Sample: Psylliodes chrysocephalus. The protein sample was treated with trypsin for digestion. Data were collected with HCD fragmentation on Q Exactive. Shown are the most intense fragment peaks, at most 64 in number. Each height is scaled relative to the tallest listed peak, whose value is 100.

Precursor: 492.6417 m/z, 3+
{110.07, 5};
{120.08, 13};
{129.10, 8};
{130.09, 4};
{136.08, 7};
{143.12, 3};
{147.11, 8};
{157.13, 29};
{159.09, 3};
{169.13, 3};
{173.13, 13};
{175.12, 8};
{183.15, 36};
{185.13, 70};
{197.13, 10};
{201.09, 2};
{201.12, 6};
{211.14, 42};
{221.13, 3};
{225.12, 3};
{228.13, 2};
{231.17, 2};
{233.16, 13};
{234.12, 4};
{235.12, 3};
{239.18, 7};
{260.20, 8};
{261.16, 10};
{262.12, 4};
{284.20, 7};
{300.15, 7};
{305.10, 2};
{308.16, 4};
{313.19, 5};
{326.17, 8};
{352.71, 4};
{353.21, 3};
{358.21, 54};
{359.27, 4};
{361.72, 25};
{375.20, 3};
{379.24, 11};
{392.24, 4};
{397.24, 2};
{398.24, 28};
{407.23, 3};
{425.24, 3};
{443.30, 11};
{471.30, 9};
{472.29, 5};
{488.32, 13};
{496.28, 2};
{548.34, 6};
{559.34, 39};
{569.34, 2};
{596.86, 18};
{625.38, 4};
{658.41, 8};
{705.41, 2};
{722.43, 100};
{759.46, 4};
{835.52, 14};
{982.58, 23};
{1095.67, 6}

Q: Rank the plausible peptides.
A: LAVPLFIPHSILR - 0.99

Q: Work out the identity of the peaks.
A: 110.07 -> imm(H) | 120.08 -> imm(F) | 157.13 -> a2 | 169.13 -> int VP-CO | 173.13 -> int SI-CO | 175.12 -> y1 | 183.15 -> int PL-CO | 185.13 -> b2 | 197.13 -> int VP | 201.12 -> int SI | 211.14 -> int PL | 233.16 -> int LF-CO | 235.12 -> int PH | 261.16 -> int LF | 284.20 -> b3 | 313.19 -> y5²⁺ | 352.71 -> y6-H2O²⁺ | 358.21 -> int PLF | 361.72 -> y6²⁺ | 398.24 -> y10³⁺ | 471.30 -> int PLFI | 488.32 -> y4 | 548.34 -> y9²⁺ | 596.86 -> y10²⁺ | 625.38 -> y5 | 705.41 -> y6-NH3 | 722.43 -> y6 | 835.52 -> y7 | 982.58 -> y8 | 1095.67 -> y9